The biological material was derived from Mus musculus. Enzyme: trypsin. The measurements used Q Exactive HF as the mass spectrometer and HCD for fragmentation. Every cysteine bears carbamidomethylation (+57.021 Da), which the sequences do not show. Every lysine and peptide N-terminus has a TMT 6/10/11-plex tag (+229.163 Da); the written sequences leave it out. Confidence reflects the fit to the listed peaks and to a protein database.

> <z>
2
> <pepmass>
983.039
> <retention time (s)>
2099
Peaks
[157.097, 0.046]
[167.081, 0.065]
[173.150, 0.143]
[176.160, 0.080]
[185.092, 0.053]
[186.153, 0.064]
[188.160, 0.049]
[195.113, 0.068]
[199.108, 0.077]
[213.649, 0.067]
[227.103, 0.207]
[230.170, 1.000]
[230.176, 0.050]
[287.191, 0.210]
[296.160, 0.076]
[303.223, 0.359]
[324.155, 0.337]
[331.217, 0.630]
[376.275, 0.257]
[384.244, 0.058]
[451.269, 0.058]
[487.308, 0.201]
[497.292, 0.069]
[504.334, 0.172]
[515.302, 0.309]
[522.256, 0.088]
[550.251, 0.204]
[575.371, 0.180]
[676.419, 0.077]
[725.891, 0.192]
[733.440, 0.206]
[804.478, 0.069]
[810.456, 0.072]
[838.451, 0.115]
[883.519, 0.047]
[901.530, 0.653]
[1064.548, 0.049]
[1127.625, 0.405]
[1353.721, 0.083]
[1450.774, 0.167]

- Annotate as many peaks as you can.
  376.275 = y1+ +K | 504.334 = y2+ +Q | 575.371 = y3+ +A | 676.419 = y4+ +T | 733.440 = y5+ +G | 804.478 = y6+ +A | 901.530 = y7+ +P | 451.269 = y7++ | 1127.625 = y9+ +PE | 1353.721 = y11+ +PE | 1450.774 = y12+ +P | 725.891 = y12++ | 331.217 = b1+ +T | 515.302 = b3+ +PS | 838.451 = b6+ +PPE | 1064.548 = b8+ +PE | 883.519 = y7-H2O+ | 497.292 = b3-H2O+ | 303.223 = a1+ | 487.308 = a3+ | 810.456 = a6+ | 157.097 = int(PS-CO) | 167.081 = int(PS-H2O) | 185.092 = int(PS) | 195.113 = int(PP) | 199.108 = int(PE-CO) | 227.103 = int(PE) | 324.155 = int(PPE) | 550.251 = int(PPEPE) | 230.170 = cleaved tag

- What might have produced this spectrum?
  TPSPPEPEPAGTAQK (prob. 99%)

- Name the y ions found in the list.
  y1, y2, y3, y4, y5, y6, y7, y9, y11 and y12.

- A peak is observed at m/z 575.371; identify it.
  It is y3+ at m/z 575.371: the last 3 residues (AQK), charge 1+.

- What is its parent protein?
  Breast carcinoma-amplified sequence 1 homolog (Bcas1, Q80YN3), residues 523 to 537.